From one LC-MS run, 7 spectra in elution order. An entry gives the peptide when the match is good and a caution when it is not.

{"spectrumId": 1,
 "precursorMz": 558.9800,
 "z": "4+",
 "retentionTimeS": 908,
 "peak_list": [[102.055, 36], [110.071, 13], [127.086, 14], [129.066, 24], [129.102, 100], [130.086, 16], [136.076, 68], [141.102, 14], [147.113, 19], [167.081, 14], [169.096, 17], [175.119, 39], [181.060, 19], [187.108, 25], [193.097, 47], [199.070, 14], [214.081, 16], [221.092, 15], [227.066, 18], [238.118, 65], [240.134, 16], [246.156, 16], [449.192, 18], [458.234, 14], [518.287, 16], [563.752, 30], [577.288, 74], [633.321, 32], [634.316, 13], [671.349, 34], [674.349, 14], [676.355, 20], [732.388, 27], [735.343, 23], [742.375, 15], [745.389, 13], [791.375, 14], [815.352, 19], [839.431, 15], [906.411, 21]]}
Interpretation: EDEEKM[Oxidation]DDVGYDDVGGC[Carbamidomethyl]RK 90%
Chemical formula: C88H137N25O39S2 | Organism: Phaeodactylum tricornutum | Residues whose order the peaks leave open: E1-V9, G10-Y11, G15-R18
Peaks accounted for: 147.113 -> y1, 577.288 -> y5, 676.355 -> y6, 791.375 -> y7, 906.411 -> y8, 563.752 -> y10^2+, 129.102 -> y1-H2O, 130.086 -> y1-NH3, 227.066 -> b2-H2O, 102.055 -> a1, 136.076 -> immonium Y

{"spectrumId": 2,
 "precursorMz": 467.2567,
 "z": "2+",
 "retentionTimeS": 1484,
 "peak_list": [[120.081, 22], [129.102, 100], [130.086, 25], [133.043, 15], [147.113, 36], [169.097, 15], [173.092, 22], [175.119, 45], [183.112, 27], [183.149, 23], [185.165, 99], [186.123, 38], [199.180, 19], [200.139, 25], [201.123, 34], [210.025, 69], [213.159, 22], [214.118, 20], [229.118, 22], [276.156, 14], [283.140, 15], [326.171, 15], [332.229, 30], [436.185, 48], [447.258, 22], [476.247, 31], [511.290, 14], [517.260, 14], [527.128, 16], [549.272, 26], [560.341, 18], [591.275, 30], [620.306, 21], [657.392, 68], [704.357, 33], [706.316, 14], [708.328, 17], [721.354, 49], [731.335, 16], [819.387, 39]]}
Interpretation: VLTALC[Carbamidomethyl]EK 99%
Chemical formula: C40H72N10O13S | Organism: Phaeodactylum tricornutum | Residues whose order the peaks leave open: V1-L2
Peaks accounted for: 147.113 -> y1, 276.156 -> y2, 436.185 -> y3, 549.272 -> y4, 620.306 -> y5, 721.354 -> y6, 213.159 -> b2, 129.102 -> y1-H2O, 130.086 -> y1-NH3, 185.165 -> a2, 133.043 -> immonium C(cam)

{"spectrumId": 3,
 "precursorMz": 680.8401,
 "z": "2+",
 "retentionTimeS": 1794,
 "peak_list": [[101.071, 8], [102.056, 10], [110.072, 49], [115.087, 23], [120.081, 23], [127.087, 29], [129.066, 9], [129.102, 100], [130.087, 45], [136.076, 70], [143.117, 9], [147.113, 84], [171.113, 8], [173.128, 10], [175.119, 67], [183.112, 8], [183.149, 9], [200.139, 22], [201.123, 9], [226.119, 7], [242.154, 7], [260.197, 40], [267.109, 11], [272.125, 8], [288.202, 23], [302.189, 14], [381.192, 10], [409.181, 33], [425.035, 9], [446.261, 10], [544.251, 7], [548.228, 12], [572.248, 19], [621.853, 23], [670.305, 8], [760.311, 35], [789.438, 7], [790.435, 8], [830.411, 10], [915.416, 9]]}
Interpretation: AAEHYTEIADIK 99%
Chemical formula: C60H93N15O21 | Organism: Phaeodactylum tricornutum | Residues whose order the peaks leave open: A1-E3, T6-I8, A9-D10
Peaks accounted for: 147.113 -> y1, 260.197 -> y2, 446.261 -> y4, 789.438 -> y7, 272.125 -> b3, 409.181 -> b4, 572.248 -> b5, 915.416 -> b8, 129.102 -> y1-H2O, 130.087 -> y1-NH3, 115.087 -> a2, 381.192 -> a4, 544.251 -> a5, 267.109 -> internal-EH, 102.056 -> immonium E, 110.072 -> immonium H, 136.076 -> immonium Y

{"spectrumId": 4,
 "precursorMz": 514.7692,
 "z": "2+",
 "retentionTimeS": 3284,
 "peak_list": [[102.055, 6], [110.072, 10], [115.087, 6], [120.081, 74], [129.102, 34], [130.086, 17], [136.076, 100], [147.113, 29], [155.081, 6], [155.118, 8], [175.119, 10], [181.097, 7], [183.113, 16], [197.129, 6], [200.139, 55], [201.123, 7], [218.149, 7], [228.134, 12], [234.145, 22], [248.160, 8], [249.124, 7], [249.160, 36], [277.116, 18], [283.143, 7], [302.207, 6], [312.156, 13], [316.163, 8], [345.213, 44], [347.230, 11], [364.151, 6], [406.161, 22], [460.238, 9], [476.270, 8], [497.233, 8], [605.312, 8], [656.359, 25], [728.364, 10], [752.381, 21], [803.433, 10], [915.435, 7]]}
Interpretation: LYFEELSK 99%
Chemical formula: C49H73N9O15 | Organism: Phaeodactylum tricornutum | Residues whose order the peaks leave open: none
Peaks accounted for: 147.113 -> y1, 234.145 -> y2, 347.230 -> y3, 476.270 -> y4, 605.312 -> y5, 752.381 -> y6, 915.435 -> y7, 129.102 -> y1-H2O, 130.086 -> y1-NH3, 249.160 -> a2, 183.113 -> internal-LS-H2O, 201.123 -> internal-LS, 249.124 -> internal-FE-CO, 277.116 -> internal-FE, 406.161 -> internal-FEE, 102.055 -> immonium E, 120.081 -> immonium F, 136.076 -> immonium Y

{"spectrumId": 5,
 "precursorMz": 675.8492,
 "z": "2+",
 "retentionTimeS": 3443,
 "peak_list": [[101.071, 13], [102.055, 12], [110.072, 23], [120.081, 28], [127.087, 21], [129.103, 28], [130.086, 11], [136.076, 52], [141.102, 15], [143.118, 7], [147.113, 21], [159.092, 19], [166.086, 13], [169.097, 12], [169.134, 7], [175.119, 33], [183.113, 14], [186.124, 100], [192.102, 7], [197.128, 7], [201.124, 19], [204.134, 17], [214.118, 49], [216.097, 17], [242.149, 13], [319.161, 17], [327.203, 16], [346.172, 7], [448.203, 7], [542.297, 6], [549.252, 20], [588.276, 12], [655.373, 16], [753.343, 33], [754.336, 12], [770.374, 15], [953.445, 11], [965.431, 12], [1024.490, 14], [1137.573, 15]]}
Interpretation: NVLATVGFTEDGK 99%
Chemical formula: C59H95N15O21 | Organism: Phaeodactylum tricornutum | Residues whose order the peaks leave open: N1-V2, T5-V6
Peaks accounted for: 147.113 -> y1, 204.134 -> y2, 319.161 -> y3, 448.203 -> y4, 549.252 -> y5, 753.343 -> y7, 953.445 -> y9, 1024.490 -> y10, 1137.573 -> y11, 214.118 -> b2, 327.203 -> b3, 655.373 -> b7, 129.103 -> y1-H2O, 130.086 -> y1-NH3, 186.124 -> a2, 183.113 -> internal-TV-H2O, 201.124 -> internal-TV, 102.055 -> immonium E, 120.081 -> immonium F

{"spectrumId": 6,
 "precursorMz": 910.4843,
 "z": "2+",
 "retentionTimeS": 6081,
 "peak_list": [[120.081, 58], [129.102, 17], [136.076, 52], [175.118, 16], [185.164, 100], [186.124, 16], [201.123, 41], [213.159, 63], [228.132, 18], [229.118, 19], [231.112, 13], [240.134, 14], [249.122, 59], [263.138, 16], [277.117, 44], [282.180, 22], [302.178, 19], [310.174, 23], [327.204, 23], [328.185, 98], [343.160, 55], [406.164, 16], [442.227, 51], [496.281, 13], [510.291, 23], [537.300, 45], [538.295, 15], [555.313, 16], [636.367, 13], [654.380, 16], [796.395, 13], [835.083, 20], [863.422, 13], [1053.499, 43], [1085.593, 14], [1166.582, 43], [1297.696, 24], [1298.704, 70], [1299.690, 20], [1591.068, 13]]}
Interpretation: LVDLNVIEQC[Carbamidomethyl]VNLYK 99%
Chemical formula: C81H134N20O25S | Organism: Phaeodactylum tricornutum | Residues whose order the peaks leave open: L1-V2, L4-N5, E8-Q9, N12-L13, Y14-K15
Peaks accounted for: 310.174 -> y2, 537.300 -> y4, 636.367 -> y5, 796.395 -> y6, 1053.499 -> y8, 1166.582 -> y9, 213.159 -> b2, 328.185 -> b3, 555.313 -> b5, 654.380 -> b6, 129.102 -> y1-H2O, 185.164 -> a2, 201.123 -> internal-DL-CO, 228.132 -> internal-LN, 229.118 -> internal-DL, 327.204 -> internal-LNV, 343.160 -> internal-DLN, 442.227 -> internal-VDLN, 136.076 -> immonium Y

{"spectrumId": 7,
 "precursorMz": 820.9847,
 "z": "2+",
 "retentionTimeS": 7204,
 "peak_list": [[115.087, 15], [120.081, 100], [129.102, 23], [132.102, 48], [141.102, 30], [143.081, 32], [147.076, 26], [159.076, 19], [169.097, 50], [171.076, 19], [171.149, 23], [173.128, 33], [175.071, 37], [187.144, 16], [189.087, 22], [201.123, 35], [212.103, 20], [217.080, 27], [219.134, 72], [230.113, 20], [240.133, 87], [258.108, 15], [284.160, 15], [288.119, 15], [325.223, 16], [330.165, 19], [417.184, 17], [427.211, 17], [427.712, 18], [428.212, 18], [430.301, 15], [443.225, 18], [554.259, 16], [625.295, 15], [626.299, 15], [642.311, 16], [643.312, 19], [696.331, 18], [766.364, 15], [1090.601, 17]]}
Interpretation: VVPAALEFVDVAGLIK 60%
Peaks accounted for: 430.301 -> y4, 1090.601 -> y10, 129.102 -> y1-H2O, 171.149 -> a2, 120.081 -> immonium F

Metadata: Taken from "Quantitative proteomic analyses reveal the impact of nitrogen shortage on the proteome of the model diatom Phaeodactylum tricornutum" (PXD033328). Derived from Phaeodactylum tricornutum. Sample conditions: strain: Pt1 CCMP2561; material: cells; time: 7 days. Protein cleavage by trypsin. MS2 spectra: HCD, acquired on Q Exactive HF.